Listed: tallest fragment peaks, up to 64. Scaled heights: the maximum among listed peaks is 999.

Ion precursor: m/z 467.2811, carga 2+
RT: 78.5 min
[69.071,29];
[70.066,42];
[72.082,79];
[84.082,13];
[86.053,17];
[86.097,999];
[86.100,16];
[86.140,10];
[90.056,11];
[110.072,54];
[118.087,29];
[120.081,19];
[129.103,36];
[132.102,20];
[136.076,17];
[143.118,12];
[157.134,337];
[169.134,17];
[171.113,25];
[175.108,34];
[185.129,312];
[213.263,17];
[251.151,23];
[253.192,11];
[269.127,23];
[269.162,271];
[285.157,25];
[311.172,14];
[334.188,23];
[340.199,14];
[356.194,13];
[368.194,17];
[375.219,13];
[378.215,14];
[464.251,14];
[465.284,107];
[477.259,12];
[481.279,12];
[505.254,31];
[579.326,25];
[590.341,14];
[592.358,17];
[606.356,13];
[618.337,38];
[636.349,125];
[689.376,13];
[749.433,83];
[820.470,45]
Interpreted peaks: 132.10 [y1] | 269.16 [y2] | 465.28 [y4] | 579.33 [y5] | 636.35 [y6] | 749.43 [y7] | 375.22 [y7^2] | 820.47 [y8] | 185.13 [b2] | 251.15 [y2-18] | 157.13 [a2] | 143.12 [int IG-28] | 171.11 [int IG] | 269.13 [int GNP] | 285.16 [int IGN] | 311.17 [int NPV] | 334.19 [int PVH] | 356.19 [int AIGN] | 368.19 [int GNPV] | 70.07 [imm. P] | 72.08 [imm. V] | 86.10 [imm. L/I] | 110.07 [imm. H]
Candidates:
#1 IAIGNPVHL (confidence 99%)
Precursor error: +3.5 ppm; Share of listed intensity explained: 85%; Backbone bonds with an ion: 7 of 8; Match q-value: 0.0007; Species: Homo sapiens; Precursor neutral mass: 932.548 Da; Stretches of unproven order: P6-V7

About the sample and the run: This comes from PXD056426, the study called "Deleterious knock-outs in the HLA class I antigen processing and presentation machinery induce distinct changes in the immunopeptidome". Organism: Homo sapiens. The study examines how knocking out single genes of the HLA class I antigen processing and presentation machinery (B2M, TAP1, TAP2, TAPBP, IRF2, PDIA3, ERAP1, GANAB, SPPL3, CANX, CALR) in isogenic HAP1 cells changes the presented immunopeptidome compared with wild type cells. Three biological replicates per clone were immunoprecipitated for HLA-I peptides and measured by DDA and DIA, alongside shotgun proteomics. Recorded for this sample: strain: HAP1; material: cultured cells; extract: HLA class I immunopeptides (W6/32 immunoprecipitation). Digestion enzyme: none used. Fragmentation was carried out by HCD, with Q Exactive HF as the instrument.